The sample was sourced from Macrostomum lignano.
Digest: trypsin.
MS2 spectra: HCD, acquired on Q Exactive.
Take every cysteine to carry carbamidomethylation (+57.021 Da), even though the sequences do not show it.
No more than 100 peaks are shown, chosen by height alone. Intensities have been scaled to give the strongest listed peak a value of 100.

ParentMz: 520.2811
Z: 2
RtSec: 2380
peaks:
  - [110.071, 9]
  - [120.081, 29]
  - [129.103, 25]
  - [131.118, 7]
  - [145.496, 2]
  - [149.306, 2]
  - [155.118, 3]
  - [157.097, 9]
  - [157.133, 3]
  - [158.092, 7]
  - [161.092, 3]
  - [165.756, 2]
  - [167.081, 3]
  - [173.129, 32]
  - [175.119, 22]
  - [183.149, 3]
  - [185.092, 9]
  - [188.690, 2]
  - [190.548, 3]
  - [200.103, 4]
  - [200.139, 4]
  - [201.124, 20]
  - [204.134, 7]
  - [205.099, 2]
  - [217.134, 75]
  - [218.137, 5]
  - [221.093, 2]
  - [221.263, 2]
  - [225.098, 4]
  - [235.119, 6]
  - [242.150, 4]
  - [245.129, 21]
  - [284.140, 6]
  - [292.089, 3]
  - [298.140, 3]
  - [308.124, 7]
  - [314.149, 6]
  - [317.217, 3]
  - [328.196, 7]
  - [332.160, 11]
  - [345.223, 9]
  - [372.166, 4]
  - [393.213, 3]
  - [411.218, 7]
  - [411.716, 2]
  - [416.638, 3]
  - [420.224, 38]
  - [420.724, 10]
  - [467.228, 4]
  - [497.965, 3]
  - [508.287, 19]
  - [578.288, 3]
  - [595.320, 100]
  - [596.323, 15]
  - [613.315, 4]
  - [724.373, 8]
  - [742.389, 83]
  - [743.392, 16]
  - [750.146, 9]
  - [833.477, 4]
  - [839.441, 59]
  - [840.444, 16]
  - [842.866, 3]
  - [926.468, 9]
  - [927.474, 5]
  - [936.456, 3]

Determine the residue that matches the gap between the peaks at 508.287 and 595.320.
The observed gap, 87.033, agrees with the residue mass of serine (S), 87.032.

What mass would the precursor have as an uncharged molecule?
1038.548 Da, the result of (m/z minus 1.00728) times 2.

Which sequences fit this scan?
ISPFSYGLR (99%)

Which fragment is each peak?
120.081 imm(F) | 157.097 int SP-28 | 158.092 y1-17 | 167.081 int SP-18 | 173.129 a2 | 175.119 y1 | 185.092 int SP | 201.124 b2 | 217.134 int PF-28 | 218.137 int PF-28 isotope | 221.093 int YG | 245.129 int PF | 308.124 int SYG | 314.149 int SPF-18 | 328.196 y3-17 | 332.160 int SPF | 345.223 y3 | 411.218 y7-18^2+ | 411.716 y7-18^2+ isotope | 420.224 y7^2+ | 420.724 y7^2+ isotope | 508.287 y4 | 578.288 y5-17 | 595.320 y5 | 596.323 y5 isotope | 724.373 y6-18 | 742.389 y6 | 743.392 y6 isotope | 839.441 y7 | 840.444 y7 isotope | 926.468 y8 | 927.474 y8 isotope

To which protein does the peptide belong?
Large ribosomal subunit protein uL10 (A0A1I8JKA8), residues 180 to 188 (shared; other genes: 6).